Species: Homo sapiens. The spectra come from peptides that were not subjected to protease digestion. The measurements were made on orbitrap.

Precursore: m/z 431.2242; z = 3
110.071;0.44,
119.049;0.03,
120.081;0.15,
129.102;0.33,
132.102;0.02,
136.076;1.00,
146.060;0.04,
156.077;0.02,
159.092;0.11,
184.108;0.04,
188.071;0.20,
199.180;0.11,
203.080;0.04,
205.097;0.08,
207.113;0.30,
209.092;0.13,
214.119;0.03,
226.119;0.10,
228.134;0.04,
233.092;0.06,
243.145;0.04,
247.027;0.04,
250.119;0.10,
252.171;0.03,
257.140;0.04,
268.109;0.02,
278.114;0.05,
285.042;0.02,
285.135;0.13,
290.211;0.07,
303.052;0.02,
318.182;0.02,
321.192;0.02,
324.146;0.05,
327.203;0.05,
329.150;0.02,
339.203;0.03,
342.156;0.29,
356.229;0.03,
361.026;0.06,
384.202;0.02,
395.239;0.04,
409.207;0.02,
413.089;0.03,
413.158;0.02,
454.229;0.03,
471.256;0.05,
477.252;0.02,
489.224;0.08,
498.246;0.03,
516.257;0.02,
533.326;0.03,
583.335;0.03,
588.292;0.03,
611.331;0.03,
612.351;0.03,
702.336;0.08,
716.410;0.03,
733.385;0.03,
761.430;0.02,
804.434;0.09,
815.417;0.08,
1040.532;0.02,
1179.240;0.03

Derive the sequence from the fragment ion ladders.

A neutral mass of 1290.651 Da follows from the precursor at m/z 431.2242 with charge 3+.

y-ion ladder, read starting at the C-terminus, from H2O plus a proton (19.018):
y1 205.097: +186.079 = W
y2 342.156: +137.059 = H
y3 489.224: +147.068 = F
y4 588.292: +99.068 = V
y5 702.336: +114.044 = N
y6 815.417: +113.081 = L/I
Taking the last y ion from MH+ leaves 476.24 = a stretch of undetermined residues

These steps get as far as {476.24}LNVFHW, leaving the gaps open. L = Leu or Ile.

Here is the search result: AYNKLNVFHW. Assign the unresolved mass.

The gap of 476.24 is AYNK, calculated 476.238.
The whole peptide comes to 1290.651 Da, against 1290.651 measured.

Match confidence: 99%
Peak identities: 205.10 (y1) | 342.16 (y2) | 489.22 (y3) | 588.29 (y4) | 702.34 (y5) | 815.42 (y6) | 324.15 (y2-H2O) | 1040.53 (y8-NH3) | 207.11 (a2) | 214.12 (internal NV) | 228.13 (internal LN) | 243.15 (internal NK) | 250.12 (internal YN-CO) | 257.14 (internal FH-CO) | 278.11 (internal YN) | 285.14 (internal FH) | 327.20 (internal LNV) | 356.23 (internal NKL) | 384.20 (internal VFH) | 498.25 (internal NVFH) | 110.07 (immonium H) | 120.08 (immonium F) | 136.08 (immonium Y) | 159.09 (immonium W)